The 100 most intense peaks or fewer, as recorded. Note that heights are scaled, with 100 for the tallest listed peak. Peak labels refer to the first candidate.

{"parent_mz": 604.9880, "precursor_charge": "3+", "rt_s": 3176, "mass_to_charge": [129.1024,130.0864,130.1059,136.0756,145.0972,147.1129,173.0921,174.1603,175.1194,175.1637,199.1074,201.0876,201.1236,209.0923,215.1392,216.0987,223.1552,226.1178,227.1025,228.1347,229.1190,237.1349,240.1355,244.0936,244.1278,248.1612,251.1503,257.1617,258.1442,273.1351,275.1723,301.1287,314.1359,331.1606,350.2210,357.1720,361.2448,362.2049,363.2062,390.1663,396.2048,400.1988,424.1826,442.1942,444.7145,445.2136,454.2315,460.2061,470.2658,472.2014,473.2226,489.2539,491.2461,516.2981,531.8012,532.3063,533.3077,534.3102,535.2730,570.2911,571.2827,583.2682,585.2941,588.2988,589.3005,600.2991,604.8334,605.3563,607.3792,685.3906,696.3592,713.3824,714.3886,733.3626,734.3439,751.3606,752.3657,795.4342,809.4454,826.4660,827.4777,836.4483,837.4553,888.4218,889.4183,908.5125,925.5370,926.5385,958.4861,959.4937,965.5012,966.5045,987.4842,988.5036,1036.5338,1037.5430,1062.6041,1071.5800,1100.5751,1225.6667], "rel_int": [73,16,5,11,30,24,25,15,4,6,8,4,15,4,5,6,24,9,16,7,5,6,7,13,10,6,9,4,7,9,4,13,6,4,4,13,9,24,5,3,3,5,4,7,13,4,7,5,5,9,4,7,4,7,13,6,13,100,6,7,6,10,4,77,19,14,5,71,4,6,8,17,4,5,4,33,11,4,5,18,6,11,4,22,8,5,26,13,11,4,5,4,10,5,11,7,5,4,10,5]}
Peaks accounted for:
m/z 147.1129: y1 +K
m/z 275.1723: y2 +Q
m/z 362.2049: y3 +S
m/z 491.2461: y4 +E
m/z 588.2988: y5 +P
m/z 751.3606: y6 +Y
m/z 888.4218: y7 +H
m/z 444.7145: y7(2+)
m/z 987.4842: y8 +V
m/z 1100.5751: y9 +L
m/z 244.1278: b2 +KD
m/z 600.2991: b5 +LNE
m/z 713.3824: b6 +I
m/z 826.4660: b7 +L
m/z 925.5370: b8 +V
m/z 1062.6041: b9 +H
m/z 531.8012: b9(2+)
m/z 1225.6667: b10 +Y
m/z 129.1024: y1-H2O
m/z 130.0864: y1-NH3
m/z 257.1617: y2-H2O
m/z 258.1442: y2-NH3
m/z 173.0921: y3-NH3(2+)
m/z 570.2911: y5-H2O
m/z 734.3439: y6-NH3
m/z 226.1178: b2-H2O
m/z 227.1025: b2-NH3
m/z 454.2315: b4-NH3
m/z 583.2682: b5-NH3
m/z 696.3592: b6-NH3
m/z 809.4454: b7-NH3
m/z 908.5125: b8-NH3
m/z 685.3906: a6
m/z 201.1236: internal DL-CO
m/z 216.0987: internal SQ
m/z 228.1347: internal LN
m/z 229.1190: internal DL
m/z 237.1349: internal VH
m/z 244.0936: internal NE
m/z 273.1351: internal HY-CO
m/z 301.1287: internal HY
m/z 314.1359: internal PES
m/z 350.2210: internal LVH
m/z 390.1663: internal YPE
m/z 400.1988: internal VHY
m/z 442.1942: internal PESQ
m/z 472.2014: internal DLNE
m/z 136.0756: imm(Y)
m/z 130.1059: y1-H2O+i
m/z 363.2062: y3+i
m/z 445.2136: y7(2+)+i
m/z 532.3063: b9(2+)+i
m/z 589.3005: y5+i
m/z 714.3886: b6+i
m/z 752.3657: y6+i
m/z 889.4183: y7+i
m/z 926.5385: b8+i
Interpretation: KDLNEILVHYPESQK
Conf.: 99%
Competing matches: none close
Modified residues: none
Elemental formula: C81H129N21O26
Theoretical neutral mass: 1811.9418 Da
Intensity explained: 61%
Cleavages seen: 11 of 14
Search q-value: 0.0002
Neutral mass: 1811.942 Da
Order taken from the database: K1-D2, L3-E5
Another precursor seems to contribute: TAAENDFVTLK (2+), giving y3 361.2448, y5 607.3792, y7 836.4483, y8 965.5012, y9 1036.5338

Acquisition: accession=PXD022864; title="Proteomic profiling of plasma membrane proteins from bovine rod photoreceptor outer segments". Organisms in this study: Bos taurus and Mus musculus. The sample: material: retina serial section; section number: 2. Cleaved with trypsin. Data were collected with HCD fragmentation on Q Exactive HF.